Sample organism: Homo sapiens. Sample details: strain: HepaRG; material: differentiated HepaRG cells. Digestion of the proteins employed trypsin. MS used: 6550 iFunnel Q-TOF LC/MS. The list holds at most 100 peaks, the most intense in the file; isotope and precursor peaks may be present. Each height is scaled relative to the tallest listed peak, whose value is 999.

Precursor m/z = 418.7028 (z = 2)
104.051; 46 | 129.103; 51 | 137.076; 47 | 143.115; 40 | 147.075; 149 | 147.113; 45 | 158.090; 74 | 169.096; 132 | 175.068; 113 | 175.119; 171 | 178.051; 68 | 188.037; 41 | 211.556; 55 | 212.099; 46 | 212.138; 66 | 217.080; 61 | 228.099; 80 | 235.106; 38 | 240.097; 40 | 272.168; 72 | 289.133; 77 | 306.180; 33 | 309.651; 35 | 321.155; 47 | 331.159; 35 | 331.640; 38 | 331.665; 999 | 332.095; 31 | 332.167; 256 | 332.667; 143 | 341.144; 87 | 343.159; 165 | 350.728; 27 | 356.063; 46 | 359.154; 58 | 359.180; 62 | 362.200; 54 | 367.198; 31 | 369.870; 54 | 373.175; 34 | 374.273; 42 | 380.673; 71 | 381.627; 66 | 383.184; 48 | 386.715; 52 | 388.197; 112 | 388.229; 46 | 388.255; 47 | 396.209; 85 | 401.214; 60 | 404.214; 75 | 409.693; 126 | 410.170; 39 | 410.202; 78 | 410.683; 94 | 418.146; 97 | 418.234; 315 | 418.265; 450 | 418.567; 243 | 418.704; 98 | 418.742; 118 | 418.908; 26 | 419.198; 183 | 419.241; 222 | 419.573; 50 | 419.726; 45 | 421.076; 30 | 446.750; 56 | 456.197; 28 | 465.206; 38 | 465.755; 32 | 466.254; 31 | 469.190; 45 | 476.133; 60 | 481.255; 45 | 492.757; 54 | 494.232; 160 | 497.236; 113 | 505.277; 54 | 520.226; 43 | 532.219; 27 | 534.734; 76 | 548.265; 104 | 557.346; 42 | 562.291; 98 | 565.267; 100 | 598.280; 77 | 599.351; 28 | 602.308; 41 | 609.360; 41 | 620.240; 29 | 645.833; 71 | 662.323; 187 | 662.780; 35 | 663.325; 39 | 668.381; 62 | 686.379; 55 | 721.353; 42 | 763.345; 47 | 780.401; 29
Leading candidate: SSPAFGDR, probability 0.80
Observed mass: 835.391 Da
What each peak is: y6++ 331.665 | y6++ isotope 332.167 | y6 662.323 | y1 175.119 | b4 343.159 | y4 494.232 | a2 147.075 | y6++ 2nd isotope 332.667 | parent-H2O++ 409.693 | b2 175.068 | y5 565.267 | y1-NH3 158.090 | y6 isotope 663.325